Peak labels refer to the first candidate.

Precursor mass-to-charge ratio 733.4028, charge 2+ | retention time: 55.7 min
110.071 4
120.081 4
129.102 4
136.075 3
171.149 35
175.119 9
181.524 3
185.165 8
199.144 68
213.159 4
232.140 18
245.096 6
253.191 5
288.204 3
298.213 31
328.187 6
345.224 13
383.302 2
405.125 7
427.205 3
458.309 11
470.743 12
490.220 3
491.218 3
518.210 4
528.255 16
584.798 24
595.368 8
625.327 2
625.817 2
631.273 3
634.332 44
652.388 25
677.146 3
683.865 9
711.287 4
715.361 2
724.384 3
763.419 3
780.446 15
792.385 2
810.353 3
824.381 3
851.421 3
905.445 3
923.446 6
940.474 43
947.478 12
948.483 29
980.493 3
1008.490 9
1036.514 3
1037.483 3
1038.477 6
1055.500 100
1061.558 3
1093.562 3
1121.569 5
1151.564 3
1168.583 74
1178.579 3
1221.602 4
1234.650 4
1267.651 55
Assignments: imm. H at 110.071, a2 at 171.149, y1 at 175.119, VI-CO internal at 185.165, b2 at 199.144, VI internal at 213.159, y2 at 232.140, b3 at 298.213, VID internal at 328.187, y3 at 345.224, y4 at 458.309, y8²⁺ at 470.743, y9²⁺ at 528.255, y10²⁺ at 584.798, y5 at 595.368, y11-H2O²⁺ at 625.327, y11-NH3²⁺ at 625.817, y11²⁺ at 634.332, y6 at 652.388, y12²⁺ at 683.865, y7-NH3 at 763.419, y7 at 780.446, y8-NH3 at 923.446, y8 at 940.474, a9 at 980.493, b9 at 1008.490, y9-H2O at 1037.483, y9-NH3 at 1038.477, y9 at 1055.500, b10 at 1121.569, y10-NH3 at 1151.564, y10 at 1168.583, b11 at 1234.650, y11 at 1267.651
Peptide candidates:
- VVVIDC[Carbamidomethyl]QGHLLGR, 99%
Modified residues: carbamidomethylation on C6 | Chemical formula: C63H108N20O18S | Precursor error: +2.7 ppm | Bond coverage: 12 of 12 | Protein match: Ribosomal protein RPL13A (RPL13A, A0A125YU06) | Protein positions: 89-101 | Measured neutral mass: 1464.791 Da | Order taken from the database: none

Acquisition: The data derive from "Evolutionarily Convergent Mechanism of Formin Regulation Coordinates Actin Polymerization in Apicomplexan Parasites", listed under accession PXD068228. Organism of origin: Toxoplasma gondii ME49. Protease for the digest: trypsin. For these measurements the instrument was Orbitrap Eclipse.